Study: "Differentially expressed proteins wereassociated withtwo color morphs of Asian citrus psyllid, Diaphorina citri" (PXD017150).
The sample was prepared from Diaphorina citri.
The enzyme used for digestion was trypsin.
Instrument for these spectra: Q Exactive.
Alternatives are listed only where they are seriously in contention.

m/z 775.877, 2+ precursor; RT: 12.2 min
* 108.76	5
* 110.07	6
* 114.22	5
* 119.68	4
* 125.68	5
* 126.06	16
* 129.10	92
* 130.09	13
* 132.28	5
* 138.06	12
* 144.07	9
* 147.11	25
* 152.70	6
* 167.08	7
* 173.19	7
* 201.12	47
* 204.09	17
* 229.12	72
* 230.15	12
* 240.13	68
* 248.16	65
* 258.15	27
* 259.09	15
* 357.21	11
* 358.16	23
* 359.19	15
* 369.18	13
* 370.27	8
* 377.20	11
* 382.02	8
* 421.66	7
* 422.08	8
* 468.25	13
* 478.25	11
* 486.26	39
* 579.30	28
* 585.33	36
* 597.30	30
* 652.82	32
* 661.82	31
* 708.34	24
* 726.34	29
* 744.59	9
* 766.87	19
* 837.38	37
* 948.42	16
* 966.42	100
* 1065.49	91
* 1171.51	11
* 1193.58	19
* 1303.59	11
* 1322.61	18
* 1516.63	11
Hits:
1. VEEKVEEETTETK - very strong, 99%
Mods: none
Calculated monoisotopic mass: 1549.7359 Da
Organism: Diaphorina citri
Measured neutral mass: 1549.739 Da
Order not shown by the fragments: none
Matched peaks: y1-18 129.10; y1-17 130.09; y1 147.11; a2 201.12; b2 229.12; y2-18 230.15; int EK-18 240.13; y2 248.16; int EK 258.15; int EE 259.09; int EKV 357.21; b3 358.16; y3-18 359.19; y3 377.20; b4-18 468.25; y4 478.25; b4 486.26; y5 579.30; b5 585.33; y10^2+ 597.30; y11-18^2+ 652.82; y11^2+ 661.82; y6 708.34; y12^2+ 726.34; prec-18^2+ 766.87; y7 837.38; y8-18 948.42; y8 966.42; y9 1065.49; y10 1193.58; b11 1303.59; y11 1322.61